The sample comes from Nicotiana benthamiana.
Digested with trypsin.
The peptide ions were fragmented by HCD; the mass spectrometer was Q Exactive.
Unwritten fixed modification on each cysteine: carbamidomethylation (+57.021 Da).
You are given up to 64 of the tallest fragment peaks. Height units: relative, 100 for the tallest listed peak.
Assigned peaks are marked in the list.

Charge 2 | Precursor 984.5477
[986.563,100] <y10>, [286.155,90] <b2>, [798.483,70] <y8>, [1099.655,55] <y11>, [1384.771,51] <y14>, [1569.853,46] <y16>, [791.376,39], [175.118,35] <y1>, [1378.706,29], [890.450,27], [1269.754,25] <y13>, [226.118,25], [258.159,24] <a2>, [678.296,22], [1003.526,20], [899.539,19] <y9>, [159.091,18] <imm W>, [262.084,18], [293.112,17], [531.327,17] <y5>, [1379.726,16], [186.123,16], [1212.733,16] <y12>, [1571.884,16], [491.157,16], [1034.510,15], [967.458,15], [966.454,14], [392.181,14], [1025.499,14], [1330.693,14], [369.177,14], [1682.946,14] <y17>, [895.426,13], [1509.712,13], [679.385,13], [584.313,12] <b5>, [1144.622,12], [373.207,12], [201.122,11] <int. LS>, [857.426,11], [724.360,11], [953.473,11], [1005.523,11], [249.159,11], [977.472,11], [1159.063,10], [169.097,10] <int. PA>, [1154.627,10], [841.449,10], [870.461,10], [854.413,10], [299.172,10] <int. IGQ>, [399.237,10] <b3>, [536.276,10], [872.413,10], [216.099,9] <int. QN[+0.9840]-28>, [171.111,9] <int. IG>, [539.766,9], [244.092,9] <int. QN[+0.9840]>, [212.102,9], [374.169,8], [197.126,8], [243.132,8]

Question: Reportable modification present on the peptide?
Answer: Yes, it is modified: deamidation on N6.

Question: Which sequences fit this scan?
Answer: VWIGQN[+0.9840]GLLSTPAVSAVVR
Probability correct: 99%

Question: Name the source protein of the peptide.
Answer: phosphoglucomutase (alpha-D-glucose-1,6-bisphosphate-dependent) (LOC104221526, A0A1U7W8A7, Nicotiana sylvestris), residues 44 to 62 (other genes whose proteins hold it: 4).

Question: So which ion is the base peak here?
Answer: You are looking at y10 at m/z 986.563, which corresponds to the last 10 residues (STPAVSAVVR), charge 1+.

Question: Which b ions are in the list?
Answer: b2, b3 and b5.